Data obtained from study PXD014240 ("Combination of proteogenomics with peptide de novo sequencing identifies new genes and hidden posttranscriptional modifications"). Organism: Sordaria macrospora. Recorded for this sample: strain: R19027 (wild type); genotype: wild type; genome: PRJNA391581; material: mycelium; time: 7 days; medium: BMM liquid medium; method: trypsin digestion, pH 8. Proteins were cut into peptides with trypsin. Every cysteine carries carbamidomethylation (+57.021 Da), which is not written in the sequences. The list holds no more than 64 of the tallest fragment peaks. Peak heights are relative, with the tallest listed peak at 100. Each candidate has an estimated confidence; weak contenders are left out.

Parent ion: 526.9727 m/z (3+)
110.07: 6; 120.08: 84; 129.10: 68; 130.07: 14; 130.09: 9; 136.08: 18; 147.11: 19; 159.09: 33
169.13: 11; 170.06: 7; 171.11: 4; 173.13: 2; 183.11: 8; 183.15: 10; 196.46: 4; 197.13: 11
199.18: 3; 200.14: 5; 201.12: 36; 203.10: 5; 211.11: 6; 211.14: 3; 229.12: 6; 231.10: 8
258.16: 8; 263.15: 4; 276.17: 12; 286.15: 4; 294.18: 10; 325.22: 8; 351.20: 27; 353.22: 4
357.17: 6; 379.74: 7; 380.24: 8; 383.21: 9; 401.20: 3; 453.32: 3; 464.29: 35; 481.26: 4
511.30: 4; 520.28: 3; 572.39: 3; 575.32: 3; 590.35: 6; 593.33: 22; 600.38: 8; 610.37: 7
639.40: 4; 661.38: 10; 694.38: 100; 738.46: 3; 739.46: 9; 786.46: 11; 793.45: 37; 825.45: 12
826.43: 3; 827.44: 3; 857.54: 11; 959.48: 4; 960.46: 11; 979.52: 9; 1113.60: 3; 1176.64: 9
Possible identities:
1) FKKPVWVTELGFK (prob. 0.99)
Theoretical neutral mass: 1577.8970 Da
Share of listed intensity explained: 75%
Cleavages seen: 9 of 12
Source protein: Asl1-like glycosyl hydrolase catalytic domain-containing protein (SMACR_02417, A0A8S8ZEA5)
Protein positions: 278-290
Precursor neutral mass: 1577.896 Da
Residues the ladder does not order: F1-K2, K3-V5
Peak labels:
110.07: 6 = none; 120.08: 84 = Imm-F; 129.10: 68 = y(1)-H2O; 130.07: 14 = none; 130.09: 9 = y(1)-NH3; 136.08: 18 = none; 147.11: 19 = y(1); 159.09: 33 = Imm-W
169.13: 11 = int. PV-CO; 170.06: 7 = none; 171.11: 4 = int. LG; 173.13: 2 = int. VT-CO; 183.11: 8 = int. VT-H2O; 183.15: 10 = none; 196.46: 4 = none; 197.13: 11 = int. PV
199.18: 3 = none; 200.14: 5 = none; 201.12: 36 = int. VT; 203.10: 5 = int. TE-CO; 211.11: 6 = none; 211.14: 3 = none; 229.12: 6 = none; 231.10: 8 = int. TE
258.16: 8 = b(2)-H2O; 263.15: 4 = none; 276.17: 12 = b(2); 286.15: 4 = int. VW; 294.18: 10 = y(2); 325.22: 8 = int. KPV; 351.20: 27 = y(3); 353.22: 4 = none
357.17: 6 = none; 379.74: 7 = none; 380.24: 8 = none; 383.21: 9 = int. PVW; 401.20: 3 = int. TELG; 453.32: 3 = int. KKPV; 464.29: 35 = y(4); 481.26: 4 = y(8)-H2O²⁺
511.30: 4 = int. KPVW; 520.28: 3 = none; 572.39: 3 = a(5); 575.32: 3 = y(5)-H2O; 590.35: 6 = none; 593.33: 22 = y(5); 600.38: 8 = b(5); 610.37: 7 = none
639.40: 4 = none; 661.38: 10 = none; 694.38: 100 = y(6); 738.46: 3 = none; 739.46: 9 = none; 786.46: 11 = b(6); 793.45: 37 = y(7); 825.45: 12 = none
826.43: 3 = none; 827.44: 3 = none; 857.54: 11 = none; 959.48: 4 = none; 960.46: 11 = none; 979.52: 9 = y(8); 1113.60: 3 = none; 1176.64: 9 = none